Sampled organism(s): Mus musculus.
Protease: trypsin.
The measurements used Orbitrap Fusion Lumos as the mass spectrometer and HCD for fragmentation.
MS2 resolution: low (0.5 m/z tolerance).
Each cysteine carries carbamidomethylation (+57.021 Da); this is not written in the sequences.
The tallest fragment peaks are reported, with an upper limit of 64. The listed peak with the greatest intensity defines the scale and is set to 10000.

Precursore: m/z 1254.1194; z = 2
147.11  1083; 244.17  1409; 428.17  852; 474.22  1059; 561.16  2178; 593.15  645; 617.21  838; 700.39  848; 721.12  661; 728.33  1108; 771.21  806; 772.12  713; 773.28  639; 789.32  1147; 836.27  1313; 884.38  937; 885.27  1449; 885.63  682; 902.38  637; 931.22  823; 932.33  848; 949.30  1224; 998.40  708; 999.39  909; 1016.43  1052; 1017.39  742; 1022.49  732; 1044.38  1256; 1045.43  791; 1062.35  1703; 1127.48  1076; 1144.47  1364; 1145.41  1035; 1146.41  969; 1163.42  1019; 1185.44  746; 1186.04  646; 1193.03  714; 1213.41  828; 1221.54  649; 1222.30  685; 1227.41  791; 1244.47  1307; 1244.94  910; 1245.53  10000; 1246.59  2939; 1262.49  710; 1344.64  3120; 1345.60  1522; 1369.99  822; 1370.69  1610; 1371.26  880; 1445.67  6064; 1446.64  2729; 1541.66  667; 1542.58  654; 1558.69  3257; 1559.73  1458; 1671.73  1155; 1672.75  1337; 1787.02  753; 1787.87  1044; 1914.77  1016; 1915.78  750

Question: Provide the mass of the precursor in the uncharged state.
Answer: Multiplying (m/z − 1.00728) by 2 gives a neutral mass of 2506.224 Da.

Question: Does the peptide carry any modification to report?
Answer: Yes. Present: oxidation on M6.

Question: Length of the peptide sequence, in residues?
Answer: 23 residues long.

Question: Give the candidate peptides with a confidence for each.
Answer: DSGSVM[Oxidation]QDLLTVTQNLEVSETPK (0.99)

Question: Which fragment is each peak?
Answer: y1 147.11 | y2 244.17 | b5-H2O 428.17 | y4 474.22 | y5 561.16 | b6 593.15 | b7 721.12 | y7 789.32 | b8 836.27 | y8-H2O 884.38 | y8 902.38 | b9-H2O 931.22 | b9-NH3 932.33 | b9 949.30 | y9-H2O 998.40 | y9-NH3 999.39 | y9 1016.43 | y9 13C 1017.39 | y18-H2O^2+ 1022.49 | b10-H2O 1044.38 | b10 1062.35 | y10-NH3 1127.48 | y10 1144.47 | b11 1163.42 | y11-H2O 1227.41 | b12-H2O 1244.47 | precursor-H2O^2+ 1244.94 | y11 1245.53 | y11 13C 1246.59 | b12 1262.49 | y12 1344.64 | y12 13C 1345.60 | y13 1445.67 | y13 13C 1446.64 | y14-NH3 1541.66 | y14-NH3 13C 1542.58 | y14 1558.69 | y14 13C 1559.73 | y15 1671.73 | y15 13C 1672.75 | y16 1787.02 | y17 1914.77 | y17 13C 1915.78

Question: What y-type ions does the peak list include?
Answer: y1, y2, y4, y5, y7, y8, y9, y10, y11, y12, y13, y14, y15, y16 and y17.

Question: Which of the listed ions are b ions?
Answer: b6, b7, b8, b9, b10, b11 and b12.

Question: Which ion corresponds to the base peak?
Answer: The peak at m/z 1245.53 comes from y11, that is, the last 11 residues (TQNLEVSETPK), charge 1+.

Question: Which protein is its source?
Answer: Melanoma-associated antigen D1 (Maged2, Q9ER67), residues 22 to 44.